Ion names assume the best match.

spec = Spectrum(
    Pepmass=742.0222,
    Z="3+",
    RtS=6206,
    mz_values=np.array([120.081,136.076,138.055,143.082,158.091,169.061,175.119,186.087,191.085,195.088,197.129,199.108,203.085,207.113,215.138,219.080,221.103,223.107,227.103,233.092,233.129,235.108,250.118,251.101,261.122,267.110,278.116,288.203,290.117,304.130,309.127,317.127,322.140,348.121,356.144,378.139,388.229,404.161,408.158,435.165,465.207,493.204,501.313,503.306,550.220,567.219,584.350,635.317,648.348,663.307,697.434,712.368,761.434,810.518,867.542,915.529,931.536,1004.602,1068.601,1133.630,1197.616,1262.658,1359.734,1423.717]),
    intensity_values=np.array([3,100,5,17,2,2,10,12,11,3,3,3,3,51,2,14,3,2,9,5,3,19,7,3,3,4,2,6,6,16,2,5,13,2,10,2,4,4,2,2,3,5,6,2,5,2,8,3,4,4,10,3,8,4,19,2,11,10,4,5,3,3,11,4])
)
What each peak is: {"175.119": "y1 +R", "388.229": "y3 +NV", "501.313": "y4 +L", "648.348": "y5 +M[Oxidation]", "761.434": "y6 +I", "931.536": "y8 +GI", "1068.601": "y9 +H", "1423.717": "y12 +PEE", "712.368": "y12++", "235.108": "b2 +AY", "322.140": "b3 +S", "158.091": "y1-NH3", "584.350": "y5-CH4SO", "697.434": "y6-CH4SO", "810.518": "y7-CH4SO", "867.542": "y8-CH4SO", "1004.602": "y9-CH4SO", "1359.734": "y12-CH4SO", "304.130": "b3-H2O", "435.165": "b4-H2O", "207.113": "a2", "186.087": "int AN", "191.085": "int SM-CO", "195.088": "int HG", "199.108": "int PE-CO", "203.085": "int MA", "219.080": "int SM", "223.107": "int YS-CO", "227.103": "int PE", "233.092": "int YS-H2O", "233.129": "int YP-CO", "251.101": "int YS", "261.122": "int YP", "267.110": "int EH", "290.117": "int SMA", "317.127": "int MAN", "356.144": "int PEE", "404.161": "int SMAN", "493.204": "int PEEH", "550.220": "int PEEHG", "663.307": "int PEEHGI", "136.076": "immonium Y"}
Top hit: AYSMANYPEEHGIIM[Oxidation]LNVR, probability 99%
Modifications: oxidation on M15; Formula: C97H150N26O30S2; Theoretical neutral mass: 2223.0453 Da; Explained intensity: 84%; Bond coverage: 10 of 18; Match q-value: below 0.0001; Protein: Na(+)-translocating NADH-quinone reductase subunit F (nqrF, B4EUT9); Protein positions: 211-229; Organism: Proteus mirabilis; Order not shown by the fragments: A1-Y2, M4-Y7, P8-E10, G12-I13, N17-V18

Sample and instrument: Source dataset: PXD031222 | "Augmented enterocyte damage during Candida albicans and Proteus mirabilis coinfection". Species in the dataset: Candida albicans and Proteus mirabilis HI4320. Experimental condition: strain: HI4320; medium: KBM cell culture medium; treatment: none (unconditioned medium); time: 5 h. The peptides result from digestion with trypsin. MS/MS acquired on Q Exactive HF.